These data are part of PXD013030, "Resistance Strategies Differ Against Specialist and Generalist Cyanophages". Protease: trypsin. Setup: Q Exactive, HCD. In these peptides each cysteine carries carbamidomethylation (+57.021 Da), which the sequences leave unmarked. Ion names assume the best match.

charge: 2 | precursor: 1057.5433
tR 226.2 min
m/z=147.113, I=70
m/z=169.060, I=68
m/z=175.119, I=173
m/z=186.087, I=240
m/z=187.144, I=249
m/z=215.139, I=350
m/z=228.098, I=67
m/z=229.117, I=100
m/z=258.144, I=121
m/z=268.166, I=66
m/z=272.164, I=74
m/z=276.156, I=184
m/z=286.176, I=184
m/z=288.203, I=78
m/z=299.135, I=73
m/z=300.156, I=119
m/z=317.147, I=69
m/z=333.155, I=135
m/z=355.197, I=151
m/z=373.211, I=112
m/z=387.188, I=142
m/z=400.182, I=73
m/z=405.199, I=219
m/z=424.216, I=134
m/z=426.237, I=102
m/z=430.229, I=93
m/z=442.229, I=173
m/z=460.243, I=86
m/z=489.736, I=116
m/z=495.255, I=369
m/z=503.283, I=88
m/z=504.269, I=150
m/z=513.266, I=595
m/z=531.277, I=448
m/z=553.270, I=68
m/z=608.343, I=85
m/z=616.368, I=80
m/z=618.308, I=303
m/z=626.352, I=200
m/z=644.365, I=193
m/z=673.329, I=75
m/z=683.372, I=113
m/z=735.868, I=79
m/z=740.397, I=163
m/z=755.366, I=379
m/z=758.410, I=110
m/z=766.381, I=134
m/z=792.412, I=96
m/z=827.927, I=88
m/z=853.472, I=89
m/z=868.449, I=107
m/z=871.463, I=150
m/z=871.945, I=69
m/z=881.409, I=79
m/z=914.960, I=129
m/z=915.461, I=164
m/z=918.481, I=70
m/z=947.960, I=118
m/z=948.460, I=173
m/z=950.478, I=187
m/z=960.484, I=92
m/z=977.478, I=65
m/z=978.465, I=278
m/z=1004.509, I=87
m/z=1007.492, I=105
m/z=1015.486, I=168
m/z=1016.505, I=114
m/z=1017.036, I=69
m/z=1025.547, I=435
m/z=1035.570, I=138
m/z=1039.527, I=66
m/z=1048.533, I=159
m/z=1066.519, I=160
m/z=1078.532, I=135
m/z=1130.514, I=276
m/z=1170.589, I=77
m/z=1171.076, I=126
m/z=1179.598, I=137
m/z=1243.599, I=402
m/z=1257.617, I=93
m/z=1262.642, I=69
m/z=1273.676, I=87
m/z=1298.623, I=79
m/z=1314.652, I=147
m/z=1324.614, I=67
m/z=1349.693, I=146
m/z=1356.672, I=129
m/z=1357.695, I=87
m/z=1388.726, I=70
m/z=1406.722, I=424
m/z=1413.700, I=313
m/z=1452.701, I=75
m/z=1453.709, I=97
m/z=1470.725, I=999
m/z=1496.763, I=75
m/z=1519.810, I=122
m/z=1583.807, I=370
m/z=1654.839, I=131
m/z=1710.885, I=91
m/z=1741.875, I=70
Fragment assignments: 147.113 [y1 +K], 276.156 [y2 +E], 405.199 [y3 +E], 504.269 [y4 +V], 618.308 [y5 +N], 755.366 [y6 +H], 868.449 [y7 +I], 1015.486 [y8 +M[Oxidation]], 1130.514 [y9 +D], 1243.599 [y10 +L], 1356.672 [y11 +I], 1413.700 [y12 +G], 1470.725 [y13 +G], 735.868 [y13++], 1583.807 [y14 +I], 792.412 [y14++], 1654.839 [y15 +A], 827.927 [y15++], 1741.875 [y16 +S], 914.960 [y17++ +S], 950.478 [y18++ +A], 215.139 [b2 +TL], 286.176 [b3 +A], 373.211 [b4 +S], 460.243 [b5 +S], 531.277 [b6 +A], 644.365 [b7 +I], 758.410 [b9 +GG], 1496.763 [b15], 258.144 [y2-H2O], 387.188 [y3-H2O], 1066.519 [y9-CH4SO], 1179.598 [y10-CH4SO], 1406.722 [y13-CH4SO], 1452.701 [y13-H2O], 1453.709 [y13-NH3], 1519.810 [y14-CH4SO], 918.481 [y18-CH4SO++], 268.166 [b3-H2O], 355.197 [b4-H2O], 442.229 [b5-H2O], 513.266 [b6-H2O], 626.352 [b7-H2O], 683.372 [b8-H2O], 740.397 [b9-H2O], 853.472 [b10-H2O], 187.144 [a2], 503.283 [a6], 616.368 [a7], 1025.547 [precursor-CH4SO++], 1048.533 [precursor-H2O++], 229.117 [LD internal], 317.147 [ASSA internal], 915.461 [y17++ M+1]
Call: TLASSAIGGILDM[Oxidation]IHNVEEK, probability 0.99
Modifications: oxidation on M13 | Formula: C90H152N24O32S | Explained intensity: 67% | Cleavages seen: 18 of 19 | Residues whose order the peaks leave open: T1-L2